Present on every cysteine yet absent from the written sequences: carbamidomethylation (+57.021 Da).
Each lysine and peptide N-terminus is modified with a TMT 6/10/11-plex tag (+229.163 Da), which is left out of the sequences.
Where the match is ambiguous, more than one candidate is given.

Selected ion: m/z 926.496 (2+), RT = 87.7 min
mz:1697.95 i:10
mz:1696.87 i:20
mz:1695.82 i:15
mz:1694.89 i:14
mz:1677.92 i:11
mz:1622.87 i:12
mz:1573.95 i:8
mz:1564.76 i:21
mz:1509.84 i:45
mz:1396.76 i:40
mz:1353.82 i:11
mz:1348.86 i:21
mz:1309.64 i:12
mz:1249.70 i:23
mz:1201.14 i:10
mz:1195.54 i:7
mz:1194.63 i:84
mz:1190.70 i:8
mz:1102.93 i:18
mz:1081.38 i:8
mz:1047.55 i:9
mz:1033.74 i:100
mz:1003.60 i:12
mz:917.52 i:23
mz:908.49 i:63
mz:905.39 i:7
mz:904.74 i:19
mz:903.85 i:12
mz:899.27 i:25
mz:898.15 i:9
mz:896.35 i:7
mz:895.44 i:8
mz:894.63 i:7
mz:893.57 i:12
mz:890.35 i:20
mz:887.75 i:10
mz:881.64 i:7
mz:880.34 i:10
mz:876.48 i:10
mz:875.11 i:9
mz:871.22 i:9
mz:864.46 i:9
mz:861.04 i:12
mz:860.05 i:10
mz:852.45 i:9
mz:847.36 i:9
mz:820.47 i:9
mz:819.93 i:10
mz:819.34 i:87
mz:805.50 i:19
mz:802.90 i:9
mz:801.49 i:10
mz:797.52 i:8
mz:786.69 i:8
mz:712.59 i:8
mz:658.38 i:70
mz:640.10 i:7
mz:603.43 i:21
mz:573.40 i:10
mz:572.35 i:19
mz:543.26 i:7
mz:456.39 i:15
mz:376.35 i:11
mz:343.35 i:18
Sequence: LLSDFLDSEVSELR [high, 99%]
Mods: only the fixed ones; Intensity explained: 54%; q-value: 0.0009; Protein: Non-SMC condensin I complex, subunit G (Ncapg, E9PWG6); Protein positions: 693-706; Protein's organism: Mus musculus
Fragment assignments: b1 (343.35) | b2 (456.39) | b3 (543.26) | y5 (603.43) | b4 (658.38) | y7-18 (801.49) | b5 (805.50) | y7 (819.34) | precursor-18^2 (917.52) | b7 (1033.74) | y9 (1047.55) | y10 (1194.63) | y10 13C (1195.54) | b9 (1249.70) | y11 (1309.64) | b10 (1348.86) | y12 (1396.76) | y13 (1509.84) | b12 (1564.76) | b13 (1677.92)

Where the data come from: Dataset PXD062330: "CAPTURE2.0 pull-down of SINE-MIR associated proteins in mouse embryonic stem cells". Source species: Mus musculus. Conditions of this sample: strain: embryonic stem cells; material: cells; extract: CAPTURE2.0 biotin pull-down (biotinylated dCas9 with MIR-targeting sgRNAs). Digested with trypsin. Spectra from Orbitrap Eclipse, fragmentation method CID. Expect fragment mass errors of up to 0.5 m/z.